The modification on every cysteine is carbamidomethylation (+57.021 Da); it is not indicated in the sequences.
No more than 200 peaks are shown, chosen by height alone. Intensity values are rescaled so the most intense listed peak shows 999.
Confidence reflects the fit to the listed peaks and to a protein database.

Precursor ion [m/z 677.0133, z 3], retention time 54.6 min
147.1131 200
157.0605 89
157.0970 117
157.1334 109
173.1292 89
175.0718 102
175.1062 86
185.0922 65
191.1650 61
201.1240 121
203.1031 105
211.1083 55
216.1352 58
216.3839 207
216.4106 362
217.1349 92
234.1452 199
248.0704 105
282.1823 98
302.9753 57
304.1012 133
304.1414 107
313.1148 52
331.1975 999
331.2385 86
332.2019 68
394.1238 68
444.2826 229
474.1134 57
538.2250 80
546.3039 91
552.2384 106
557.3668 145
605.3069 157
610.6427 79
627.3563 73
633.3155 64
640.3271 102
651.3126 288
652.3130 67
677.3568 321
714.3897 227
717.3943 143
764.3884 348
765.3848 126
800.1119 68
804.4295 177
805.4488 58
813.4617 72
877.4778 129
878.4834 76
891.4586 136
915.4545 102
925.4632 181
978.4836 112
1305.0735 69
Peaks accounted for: 147.1131 y1, 157.0605 int SS-H2O, 157.0970 y3-H2O++, 157.1334 a2, 173.1292 int LS-CO, 175.0718 int SS, 185.0922 int PS, 201.1240 int LS, 216.1352 y2-H2O, 234.1452 y2, 248.0704 int SC, 331.1975 y3, 332.2019 y3 iso1, 444.2826 y4, 552.2384 b5, 557.3668 y5, 633.3155 y12++, 651.3126 b6, 652.3130 b6 iso1, 717.3943 y6, 764.3884 b7, 765.3848 b7 iso1, 804.4295 y7, 877.4778 b8, 878.4834 b8 iso1, 891.4586 y8, 978.4836 y9
Best hit: IADDHVILSSSSSCLLPSK (99%)
Molecular formula: C86H145N23O31S; Calculated mass: 2028.0198 Da; Backbone bonds with an ion: 13 of 18; Species: Bos taurus; Measured neutral mass: 2028.018 Da; Stretches of unproven order: I1-H5

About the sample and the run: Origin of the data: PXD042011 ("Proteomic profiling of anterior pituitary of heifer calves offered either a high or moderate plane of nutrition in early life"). Sample from Bos taurus. Conditions of this sample: material: anterior pituitary; time: 21 weeks of age. The protease here was trypsin. Measured on Q Exactive HF (HCD).